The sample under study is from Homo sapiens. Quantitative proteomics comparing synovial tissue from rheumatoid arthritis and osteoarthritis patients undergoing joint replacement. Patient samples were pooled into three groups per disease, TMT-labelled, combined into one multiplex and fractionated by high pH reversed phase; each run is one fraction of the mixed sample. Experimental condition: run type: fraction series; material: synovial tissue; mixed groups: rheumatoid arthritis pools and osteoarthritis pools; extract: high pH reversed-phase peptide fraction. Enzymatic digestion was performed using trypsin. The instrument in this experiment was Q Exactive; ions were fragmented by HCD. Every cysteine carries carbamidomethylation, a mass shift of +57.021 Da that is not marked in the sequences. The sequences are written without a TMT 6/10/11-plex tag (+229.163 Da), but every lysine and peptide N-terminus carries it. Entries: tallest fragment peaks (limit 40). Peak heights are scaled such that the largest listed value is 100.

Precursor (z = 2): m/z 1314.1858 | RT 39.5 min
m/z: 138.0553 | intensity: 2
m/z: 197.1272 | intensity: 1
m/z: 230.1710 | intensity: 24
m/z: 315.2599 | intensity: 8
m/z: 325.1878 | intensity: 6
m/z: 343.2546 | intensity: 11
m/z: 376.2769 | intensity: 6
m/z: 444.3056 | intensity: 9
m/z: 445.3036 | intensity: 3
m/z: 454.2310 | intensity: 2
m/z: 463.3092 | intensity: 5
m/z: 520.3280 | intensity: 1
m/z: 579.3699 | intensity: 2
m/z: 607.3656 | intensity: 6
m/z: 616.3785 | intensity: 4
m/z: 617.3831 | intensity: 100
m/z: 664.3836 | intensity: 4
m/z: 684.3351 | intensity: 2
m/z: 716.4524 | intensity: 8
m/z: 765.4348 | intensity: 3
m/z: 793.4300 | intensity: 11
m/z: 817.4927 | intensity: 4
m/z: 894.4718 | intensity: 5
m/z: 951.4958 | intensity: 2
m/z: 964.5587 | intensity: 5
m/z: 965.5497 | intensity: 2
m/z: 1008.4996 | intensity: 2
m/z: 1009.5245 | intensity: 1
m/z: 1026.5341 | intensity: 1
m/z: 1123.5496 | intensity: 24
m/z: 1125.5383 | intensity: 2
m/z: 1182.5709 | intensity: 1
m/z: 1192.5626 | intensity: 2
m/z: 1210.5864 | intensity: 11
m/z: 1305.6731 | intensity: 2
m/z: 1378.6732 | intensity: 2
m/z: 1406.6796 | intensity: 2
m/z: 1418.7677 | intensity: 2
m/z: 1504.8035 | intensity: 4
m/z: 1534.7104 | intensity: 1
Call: ITYGETGGN[+0.9840]SPVQEFTVPGSK - near certain
Modified residues: deamidation on N9 | Elemental formula: C111[13C]8H185N25[15N]2O39 | Monoisotopic mass: 2626.3532 Da | Error: +1.5 ppm | Matched intensity: 93% | Bond coverage: 17 of 20 | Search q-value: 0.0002 | Protein match: Fibronectin (FN1, P02751) | Location: 1571-1591 | Residues whose order the peaks leave open: G8-N9, P11-V12, Q13-E14
Annotation:
internal PV: 197.1272
whole tag: 230.1710
a1: 315.2599
internal PVQ: 325.1878
b1: 343.2546
y1: 376.2769
b2: 444.3056
y2-18: 445.3036
internal PVQE: 454.2310
y2: 463.3092
y3: 520.3280
a3: 579.3699
b3: 607.3656
y4: 617.3831
b4: 664.3836
y5: 716.4524
a5: 765.4348
b5: 793.4300
y6: 817.4927
b6: 894.4718
b7: 951.4958
y7: 964.5587
b9: 1123.5496
b10-18: 1192.5626
b10: 1210.5864
prec-17^2+: 1305.6731
b12: 1406.6796
y12: 1504.8035